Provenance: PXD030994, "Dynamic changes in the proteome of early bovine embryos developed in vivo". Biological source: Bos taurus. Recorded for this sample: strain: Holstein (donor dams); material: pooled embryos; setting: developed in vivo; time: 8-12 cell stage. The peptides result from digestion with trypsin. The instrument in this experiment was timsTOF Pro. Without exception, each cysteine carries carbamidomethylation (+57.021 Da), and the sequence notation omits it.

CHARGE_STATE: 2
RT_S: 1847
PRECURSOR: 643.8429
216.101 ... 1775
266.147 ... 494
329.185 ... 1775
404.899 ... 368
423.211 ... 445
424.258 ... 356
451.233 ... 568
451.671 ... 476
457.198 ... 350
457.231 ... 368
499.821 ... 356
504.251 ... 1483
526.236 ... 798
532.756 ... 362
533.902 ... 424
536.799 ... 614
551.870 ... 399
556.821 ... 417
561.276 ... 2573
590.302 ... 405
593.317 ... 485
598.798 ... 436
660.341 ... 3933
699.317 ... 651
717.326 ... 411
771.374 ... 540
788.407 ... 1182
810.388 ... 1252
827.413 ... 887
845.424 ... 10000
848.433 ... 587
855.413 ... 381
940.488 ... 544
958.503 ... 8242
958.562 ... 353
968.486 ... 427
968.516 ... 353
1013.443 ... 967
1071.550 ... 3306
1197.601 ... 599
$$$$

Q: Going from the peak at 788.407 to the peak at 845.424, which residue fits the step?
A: Delta = 57.017; match: glycine (G) (residue mass 57.021).

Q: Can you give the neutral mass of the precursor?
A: The m/z less the proton mass (1.00728), all multiplied by 2, is 1285.671 Da.

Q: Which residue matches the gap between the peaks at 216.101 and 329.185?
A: That is a gap of 113.084, so it matches leucine or isoleucine (L/I) (residue mass 113.084).

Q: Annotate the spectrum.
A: [(845.424, "y8"), (958.503, "y9"), (660.341, "y6"), (561.276, "y5"), (216.101, "b2"), (329.185, "b3"), (504.251, "y4"), (788.407, "y7"), (771.374, "y7-NH3"), (593.317, "y11 2+"), (423.211, "y8 2+"), (424.258, "b4-H2O")]

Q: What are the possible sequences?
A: TNILGQVGHGYK
Probability correct: 99%
Also possible: nothing close